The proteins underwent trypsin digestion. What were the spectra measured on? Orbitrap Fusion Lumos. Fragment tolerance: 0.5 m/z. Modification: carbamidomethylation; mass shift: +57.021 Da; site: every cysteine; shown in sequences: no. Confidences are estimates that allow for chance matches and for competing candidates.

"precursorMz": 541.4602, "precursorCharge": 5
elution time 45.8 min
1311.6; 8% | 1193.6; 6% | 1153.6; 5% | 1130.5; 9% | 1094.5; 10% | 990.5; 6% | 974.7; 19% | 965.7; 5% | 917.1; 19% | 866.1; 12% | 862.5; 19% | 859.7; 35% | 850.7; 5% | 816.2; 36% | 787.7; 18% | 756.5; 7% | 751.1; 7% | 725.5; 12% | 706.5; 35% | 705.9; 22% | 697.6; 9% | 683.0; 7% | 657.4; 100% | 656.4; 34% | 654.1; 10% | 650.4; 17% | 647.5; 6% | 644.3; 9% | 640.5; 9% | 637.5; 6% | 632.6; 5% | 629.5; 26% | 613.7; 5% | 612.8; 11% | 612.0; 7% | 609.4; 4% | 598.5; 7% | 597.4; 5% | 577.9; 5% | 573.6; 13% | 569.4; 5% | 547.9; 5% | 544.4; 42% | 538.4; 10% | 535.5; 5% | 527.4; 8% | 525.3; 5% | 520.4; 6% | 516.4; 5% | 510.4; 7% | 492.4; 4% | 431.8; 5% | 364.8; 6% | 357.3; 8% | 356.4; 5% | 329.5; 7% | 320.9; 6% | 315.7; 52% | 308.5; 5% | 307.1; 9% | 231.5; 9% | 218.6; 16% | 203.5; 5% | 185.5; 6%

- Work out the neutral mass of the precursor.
  The expression (m/z − 1.00728) × 5 evaluates to 2702.265 Da.

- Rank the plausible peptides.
  #1 SGRENIVDDSGYVSAYKHAGTYDAK 99%

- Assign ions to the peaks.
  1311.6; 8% [y12] | 1193.6; 6% [?] | 1153.6; 5% [y10] | 1130.5; 9% [b11] | 1094.5; 10% [?] | 990.5; 6% [y9] | 974.7; 19% [y18²⁺] | 965.7; 5% [y18-H2O²⁺] | 917.1; 19% [y17²⁺] | 866.1; 12% [?] | 862.5; 19% [y8] | 859.7; 35% [y16²⁺] | 850.7; 5% [?] | 816.2; 36% [y15²⁺] | 787.7; 18% [y14²⁺] | 756.5; 7% [b7] | 751.1; 7% [?] | 725.5; 12% [y7] | 706.5; 35% [?] | 705.9; 22% [y13²⁺] | 697.6; 9% [?] | 683.0; 7% [?] | 657.4; 100% [b6] | 656.4; 34% [y12²⁺] | 654.1; 10% [y6] | 650.4; 17% [y18³⁺] | 647.5; 6% [?] | 644.3; 9% [?] | 640.5; 9% [b6-NH3] | 637.5; 6% [?] | 632.6; 5% [?] | 629.5; 26% [a6] | 613.7; 5% [?] | 612.8; 11% [y11²⁺] | 612.0; 7% [?] | 609.4; 4% [?] | 598.5; 7% [?] | 597.4; 5% [y5] | 577.9; 5% [?] | 573.6; 13% [y16³⁺] | 569.4; 5% [?] | 547.9; 5% [?] | 544.4; 42% [b5] | 538.4; 10% [?] | 535.5; 5% [?] | 527.4; 8% [b5-NH3] | 525.3; 5% [?] | 520.4; 6% [?] | 516.4; 5% [?] | 510.4; 7% [?] | 492.4; 4% [?] | 431.8; 5% [y8²⁺] | 364.8; 6% [?] | 357.3; 8% [?] | 356.4; 5% [?] | 329.5; 7% [b6²⁺] | 320.9; 6% [?] | 315.7; 52% [?] | 308.5; 5% [?] | 307.1; 9% [?] | 231.5; 9% [?] | 218.6; 16% [?] | 203.5; 5% [?] | 185.5; 6% [?]

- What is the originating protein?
  Tubulin polymerization-promoting protein family member 3 (TPPP3, A0ABM5ETQ8), residues 163 to 187.